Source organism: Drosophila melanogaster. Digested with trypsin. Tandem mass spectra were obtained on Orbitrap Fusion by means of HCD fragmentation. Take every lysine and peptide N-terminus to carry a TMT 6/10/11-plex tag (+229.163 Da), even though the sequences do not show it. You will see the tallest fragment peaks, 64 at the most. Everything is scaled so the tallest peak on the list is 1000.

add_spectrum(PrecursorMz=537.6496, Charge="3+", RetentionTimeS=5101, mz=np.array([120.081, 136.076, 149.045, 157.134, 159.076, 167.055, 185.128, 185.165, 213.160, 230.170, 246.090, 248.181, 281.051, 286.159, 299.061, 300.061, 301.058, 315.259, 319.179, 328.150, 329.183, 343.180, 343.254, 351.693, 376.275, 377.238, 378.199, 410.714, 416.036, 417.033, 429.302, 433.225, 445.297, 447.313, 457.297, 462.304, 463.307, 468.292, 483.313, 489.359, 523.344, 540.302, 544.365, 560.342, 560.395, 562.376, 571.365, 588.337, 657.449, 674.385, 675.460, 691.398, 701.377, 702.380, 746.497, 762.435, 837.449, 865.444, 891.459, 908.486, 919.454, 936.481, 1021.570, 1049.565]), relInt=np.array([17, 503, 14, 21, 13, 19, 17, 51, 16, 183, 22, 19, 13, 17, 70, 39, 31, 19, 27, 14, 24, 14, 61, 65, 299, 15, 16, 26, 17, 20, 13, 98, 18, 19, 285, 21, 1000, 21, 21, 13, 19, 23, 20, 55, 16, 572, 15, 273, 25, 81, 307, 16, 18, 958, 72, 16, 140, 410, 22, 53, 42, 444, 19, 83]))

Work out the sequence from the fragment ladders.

The precursor, m/z 537.6496 with charge state 3+, has neutral mass 1609.927 Da.

Reading the y ions from the C-terminus, with water plus a proton (19.018) as the start:
y1 376.275: +357.257 = K(+229.16)
y2 463.307: +87.032 = S
y3 562.376: +99.069 = V
y4 675.460: +113.084 = L/I
y5 746.497: +71.037 = A
Remainder from the last y ion to MH+: 864.44 = a gap, left open

Beginning at a proton (1.007), read the b ions from the N-terminus:
b1 343.254: +342.247 = L/I with the terminal +229.16
b2 457.297: +114.043 = N
b3 588.337: +131.040 = M
b4 702.380: +114.043 = N
b5 865.444: +163.064 = Y
b6 936.481: +71.037 = A
b7 1049.565: +113.084 = L/I
End of the b ladder to MH+ - H2O: 543.36 = a gap, left open

We match the spectrum to LNMNYALVSK, calculated mass 1609.927 Da. Telling L from I takes more than these masses.

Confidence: secure, 99%
Identified fragments: 136.076 imm Y | 157.134 int AL-28 | 185.128 int AL | 185.165 int LV-28 | 213.160 int LV | 230.170 intact tag | 246.090 int NM | 315.259 a1 | 343.254 b1 | 376.275 y1 | 429.302 a2 | 445.297 y2-18 | 457.297 b2 | 463.307 y2 | 544.365 y3-18 | 560.342 a3 | 562.376 y3 | 588.337 b3 | 657.449 y4-18 | 674.385 a4 | 675.460 y4 | 702.380 b4 | 746.497 y5 | 837.449 a5 | 865.444 b5 | 908.486 a6 | 919.454 b6-17 | 936.481 b6 | 1021.570 a7 | 1049.565 b7